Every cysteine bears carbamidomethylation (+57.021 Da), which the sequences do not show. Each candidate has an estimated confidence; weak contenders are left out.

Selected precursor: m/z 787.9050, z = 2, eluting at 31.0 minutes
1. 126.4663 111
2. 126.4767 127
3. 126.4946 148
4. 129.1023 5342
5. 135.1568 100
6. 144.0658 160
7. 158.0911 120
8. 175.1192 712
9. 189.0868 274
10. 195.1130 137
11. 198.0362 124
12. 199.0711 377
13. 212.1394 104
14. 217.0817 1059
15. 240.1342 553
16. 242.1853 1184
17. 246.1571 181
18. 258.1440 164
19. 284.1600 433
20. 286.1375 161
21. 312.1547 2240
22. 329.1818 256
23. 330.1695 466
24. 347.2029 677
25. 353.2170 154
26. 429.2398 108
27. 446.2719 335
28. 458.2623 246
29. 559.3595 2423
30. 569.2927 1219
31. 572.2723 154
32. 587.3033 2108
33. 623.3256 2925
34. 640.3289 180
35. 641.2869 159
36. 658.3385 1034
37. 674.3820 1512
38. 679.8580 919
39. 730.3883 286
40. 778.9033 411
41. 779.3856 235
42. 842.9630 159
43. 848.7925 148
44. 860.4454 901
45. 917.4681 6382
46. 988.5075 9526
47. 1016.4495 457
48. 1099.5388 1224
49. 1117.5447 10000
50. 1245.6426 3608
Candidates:
  DTIKEAGADDIVTAR [99%]
PTMs: none
Chemical formula: C65H111N19O26
Calculated monoisotopic mass: 1573.7948 Da
Precursor error: +0.4 ppm
Share of listed intensity explained: 88%
Protein: Peptide hydrolase (SMACR_01126, A0A8S8ZU21)
Organism: Sordaria macrospora
Ion assignments: 158.0911 is y1-NH3 | 175.1192 is y1 | 189.0868 is a2 | 199.0711 is b2-H2O | 217.0817 is b2 | 240.1342 is internal KE-H2O | 242.1853 is internal IK | 246.1571 is y2 | 258.1440 is internal KE | 312.1547 is b3-H2O | 329.1818 is internal KEA | 330.1695 is b3 | 347.2029 is y3 | 429.2398 is y4-NH3 | 446.2719 is y4 | 458.2623 is b4 | 559.3595 is y5 | 569.2927 is b5-H2O | 587.3033 is b5 | 623.3256 is y12(2+) | 640.3289 is b6-H2O | 658.3385 is b6 | 674.3820 is y6 | 679.8580 is y13(2+) | 730.3883 is y14(2+) | 778.9033 is prec-H2O(2+) | 779.3856 is prec-NH3(2+) | 860.4454 is y8 | 917.4681 is y9 | 988.5075 is y10 | 1016.4495 is b10 | 1099.5388 is y11-H2O | 1117.5447 is y11 | 1245.6426 is y12

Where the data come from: Sampled organism(s): Sordaria macrospora. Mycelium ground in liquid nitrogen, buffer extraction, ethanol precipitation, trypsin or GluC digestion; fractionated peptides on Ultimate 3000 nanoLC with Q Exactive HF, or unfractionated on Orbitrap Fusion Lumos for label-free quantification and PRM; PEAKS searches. Protein cleavage by trypsin.